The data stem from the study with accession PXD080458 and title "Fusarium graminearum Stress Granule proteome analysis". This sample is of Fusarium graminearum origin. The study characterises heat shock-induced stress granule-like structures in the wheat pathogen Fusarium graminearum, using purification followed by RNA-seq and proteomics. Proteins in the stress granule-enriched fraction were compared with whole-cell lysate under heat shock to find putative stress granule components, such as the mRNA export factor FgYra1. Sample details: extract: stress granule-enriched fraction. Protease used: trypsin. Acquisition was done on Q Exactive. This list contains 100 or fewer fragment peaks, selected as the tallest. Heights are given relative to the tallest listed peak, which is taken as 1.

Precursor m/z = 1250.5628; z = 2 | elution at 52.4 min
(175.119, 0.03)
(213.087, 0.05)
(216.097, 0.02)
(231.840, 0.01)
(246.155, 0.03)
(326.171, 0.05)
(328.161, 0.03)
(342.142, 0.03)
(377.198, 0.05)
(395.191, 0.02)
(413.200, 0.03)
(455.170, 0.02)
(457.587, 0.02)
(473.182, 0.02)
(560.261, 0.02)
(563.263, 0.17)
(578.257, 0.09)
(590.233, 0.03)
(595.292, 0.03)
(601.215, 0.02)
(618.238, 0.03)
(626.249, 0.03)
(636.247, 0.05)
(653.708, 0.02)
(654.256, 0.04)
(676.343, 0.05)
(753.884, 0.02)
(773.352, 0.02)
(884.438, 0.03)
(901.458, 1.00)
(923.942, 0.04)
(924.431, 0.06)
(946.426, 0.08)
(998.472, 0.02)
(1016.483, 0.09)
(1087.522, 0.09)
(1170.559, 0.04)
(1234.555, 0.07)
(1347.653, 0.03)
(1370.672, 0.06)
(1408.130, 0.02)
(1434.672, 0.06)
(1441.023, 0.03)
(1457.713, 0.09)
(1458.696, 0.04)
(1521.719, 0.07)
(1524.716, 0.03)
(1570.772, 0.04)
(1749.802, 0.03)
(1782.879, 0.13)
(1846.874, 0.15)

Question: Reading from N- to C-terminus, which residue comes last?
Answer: Arginine, symbol R.

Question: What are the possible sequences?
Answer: YSTGGGMPDLSSLM[Oxidation]ADPQIGEMAR [almost certain]

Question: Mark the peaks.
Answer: 901.458 y8; 563.263 y5; 1846.874 y17; 1782.879 y17-CH4SO; 1087.522 y10; 1457.713 y14-CH4SO; 1016.483 y9; 1234.555 y11; 1521.719 y14; 1434.672 y13; 1370.672 y13-CH4SO; 676.343 y6; 326.171 int. PDL; 377.198 y3; 213.087 int. PD; 636.247 b7-H2O; 1170.559 y11-CH4SO; 923.942 y17²⁺; 654.256 b7; 175.119 y1; 246.155 y2; 1749.802 y16; 1347.653 y12; 884.438 y8-NH3; 998.472 y9-H2O; 216.097 int. TGG

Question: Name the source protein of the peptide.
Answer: RING-CH-type domain-containing protein (MDCFG202_LOCUS389565, A0A9N8WV03, Gibberella zeae), residues 869 to 892 (not unique: other genes encoding it, 1).

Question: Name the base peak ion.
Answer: Peak m/z 901.458 -> y8: the last 8 residues (PQIGEMAR), charge 1+.

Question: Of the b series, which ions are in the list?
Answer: b7.

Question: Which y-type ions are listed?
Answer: y1, y2, y3, y5, y6, y8, y9, y10, y11, y12, y13, y14, y16 and y17.